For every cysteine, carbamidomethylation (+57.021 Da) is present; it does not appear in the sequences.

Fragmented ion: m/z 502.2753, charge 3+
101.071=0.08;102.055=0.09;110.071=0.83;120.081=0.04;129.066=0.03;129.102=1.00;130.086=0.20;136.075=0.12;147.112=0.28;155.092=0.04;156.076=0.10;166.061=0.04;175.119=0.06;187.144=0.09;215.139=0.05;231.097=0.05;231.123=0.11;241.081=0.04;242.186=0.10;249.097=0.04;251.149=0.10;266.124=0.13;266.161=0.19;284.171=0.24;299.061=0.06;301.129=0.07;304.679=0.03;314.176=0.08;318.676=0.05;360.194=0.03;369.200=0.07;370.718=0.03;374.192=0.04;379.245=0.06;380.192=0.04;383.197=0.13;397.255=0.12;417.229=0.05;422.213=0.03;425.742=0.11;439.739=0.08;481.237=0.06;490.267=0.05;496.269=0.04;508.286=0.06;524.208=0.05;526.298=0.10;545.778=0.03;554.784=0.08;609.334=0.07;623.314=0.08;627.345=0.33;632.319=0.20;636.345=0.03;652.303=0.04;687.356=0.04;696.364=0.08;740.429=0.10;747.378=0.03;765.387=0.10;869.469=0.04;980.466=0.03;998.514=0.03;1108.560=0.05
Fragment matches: 147.11: y1 +K, 284.17: y2 +H, 397.26: y3 +L, 526.30: y4 +E, 627.35: y5 +T, 314.18: y5(2+), 740.43: y6 +L, 370.72: y6(2+), 869.47: y7 +E, 998.51: y8 +E, 632.32: y10(2+) +HQ, 696.36: y11(2+) +K, 242.19: b2 +IK, 379.25: b3 +H, 636.35: b5 +QE, 318.68: b5(2+), 765.39: b6 +E, 383.20: b6(2+), 439.74: b7(2+) +L, 490.27: b8(2+) +T, 1108.56: b9 +E, 554.78: b9(2+), 129.10: y1-H2O, 130.09: y1-NH3, 266.16: y2-H2O, 508.29: y4-H2O, 609.33: y5-H2O, 623.31: y10-H2O(2+), 687.36: y11-H2O(2+), 747.38: b6-H2O, 374.19: b6-H2O(2+), 545.78: b9-H2O(2+), 496.27: precursor-H2O(3+), 187.14: LT-CO internal, 215.14: LT internal, 231.10: TE internal, 251.15: LH internal, 266.12: HQ internal, 380.19: ELH internal, 481.24: TELH internal, 524.21: HQEE internal, 101.07: imm(Q), 102.06: imm(E), 110.07: imm(H)
Assignment: IKHQEELTELHK (confidence 99%)
Modified residues: none | Monoisotopic mass: 1503.8045 Da | Intensity explained: 83% | Backbone bonds with an ion: 11 of 11 | Source protein: Autophagy-related protein 16-1 (ATG16L1, Q676U5) | Protein positions: 90-101 | Species: Homo sapiens | Neutral mass: 1503.804 Da | Order not fixed by the main ion series: none

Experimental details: organism=Homo sapiens. Recorded for this sample: method: strong cation exchange fractionation; extract: strong cation exchange peptide fraction; fraction: SCX fraction X. Digested with trypsin. The data were collected using HCD fragmentation.